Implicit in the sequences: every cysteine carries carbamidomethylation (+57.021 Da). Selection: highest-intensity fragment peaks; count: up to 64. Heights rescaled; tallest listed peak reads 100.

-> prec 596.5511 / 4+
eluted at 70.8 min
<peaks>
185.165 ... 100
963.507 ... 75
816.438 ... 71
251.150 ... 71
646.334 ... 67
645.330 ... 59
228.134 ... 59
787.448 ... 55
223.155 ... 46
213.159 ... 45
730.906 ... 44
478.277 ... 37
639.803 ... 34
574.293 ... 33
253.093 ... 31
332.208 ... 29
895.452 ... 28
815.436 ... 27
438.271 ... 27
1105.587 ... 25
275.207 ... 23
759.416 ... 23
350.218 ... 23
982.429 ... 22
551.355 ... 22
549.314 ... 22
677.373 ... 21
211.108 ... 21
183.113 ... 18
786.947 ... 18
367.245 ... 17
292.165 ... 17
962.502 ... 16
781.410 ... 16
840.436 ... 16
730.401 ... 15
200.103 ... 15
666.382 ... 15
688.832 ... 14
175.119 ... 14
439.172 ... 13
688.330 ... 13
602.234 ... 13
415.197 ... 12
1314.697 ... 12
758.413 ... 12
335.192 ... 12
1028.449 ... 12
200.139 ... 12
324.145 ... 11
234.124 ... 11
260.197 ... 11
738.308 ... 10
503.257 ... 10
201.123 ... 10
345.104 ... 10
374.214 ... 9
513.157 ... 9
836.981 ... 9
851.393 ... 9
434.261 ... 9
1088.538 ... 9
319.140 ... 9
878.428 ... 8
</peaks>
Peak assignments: 223.155 is a2, 251.150 is b2, 275.207 is y2, 332.208 is b3-H2O, 345.104 is int(NDD), 350.218 is b3, 438.271 is y3, 439.172 is int(WHD), 478.277 is b4, 549.314 is b5, 551.355 is y4, 602.234 is int(YWHD), 639.803 is b10^2, 666.382 is y5, 677.373 is b6, 688.330 is b11^2, 688.832 is b11^2 iso1, 781.410 is y6, 840.436 is b7, 878.428 is y7-NH3, 895.452 is y7, 1105.587 is y9
Peptide call: HLVQAQYWHDPLNDDLYKK
How sure: 0.99
Elemental formula: C110H159N29O31
Calculated monoisotopic mass: 2382.1757 Da
Mass error: -0.2 ppm
Bond coverage: 14 of 18
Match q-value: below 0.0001
Species: Dicentrarchus labrax
Observed mass: 2382.175 Da
Residues the ladder does not order: H1-L2, W8-D10

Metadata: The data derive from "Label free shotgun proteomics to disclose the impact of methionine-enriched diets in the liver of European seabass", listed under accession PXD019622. Material from Dicentrarchus labrax was analysed. Proteolysis: trypsin. MS used: Q Exactive.